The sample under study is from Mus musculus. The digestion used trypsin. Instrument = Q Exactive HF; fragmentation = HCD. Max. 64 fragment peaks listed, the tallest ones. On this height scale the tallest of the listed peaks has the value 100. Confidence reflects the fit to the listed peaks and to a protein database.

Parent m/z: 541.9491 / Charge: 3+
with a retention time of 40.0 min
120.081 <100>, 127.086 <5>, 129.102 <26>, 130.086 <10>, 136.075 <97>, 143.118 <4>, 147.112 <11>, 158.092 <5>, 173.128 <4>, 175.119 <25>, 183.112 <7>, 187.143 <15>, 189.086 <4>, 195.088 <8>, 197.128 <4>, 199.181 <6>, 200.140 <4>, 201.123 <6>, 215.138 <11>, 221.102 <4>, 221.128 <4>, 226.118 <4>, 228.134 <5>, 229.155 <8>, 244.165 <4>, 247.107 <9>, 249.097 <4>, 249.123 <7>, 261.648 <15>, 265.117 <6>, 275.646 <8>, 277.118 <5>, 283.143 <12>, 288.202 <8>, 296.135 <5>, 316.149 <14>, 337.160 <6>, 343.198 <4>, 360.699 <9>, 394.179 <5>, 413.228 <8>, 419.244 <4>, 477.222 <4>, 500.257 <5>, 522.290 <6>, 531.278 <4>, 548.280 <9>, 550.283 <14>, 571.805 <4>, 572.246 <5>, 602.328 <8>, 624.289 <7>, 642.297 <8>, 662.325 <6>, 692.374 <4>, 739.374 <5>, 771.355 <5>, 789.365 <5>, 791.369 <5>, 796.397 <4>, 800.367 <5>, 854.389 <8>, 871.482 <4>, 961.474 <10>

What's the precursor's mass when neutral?
1622.825 Da, found by subtracting 1.00728 from the m/z and multiplying the difference by 3.

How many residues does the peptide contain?
It has 13 residues.

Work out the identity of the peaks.
175.119 → y1
550.283 → b4
961.474 → y8
360.699 → b6^2
288.202 → y2
275.646 → b4^2
413.228 → b3
662.325 → y5
522.290 → a4
791.369 → y6
158.092 → y1-17
419.244 → y3

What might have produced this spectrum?
RQQHLGLEQDMLR - near certain

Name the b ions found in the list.
b3, b4 and b6.

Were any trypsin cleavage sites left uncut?
The sequence shows 1: after R1.

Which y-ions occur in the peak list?
y1, y2, y3, y5, y6 and y8.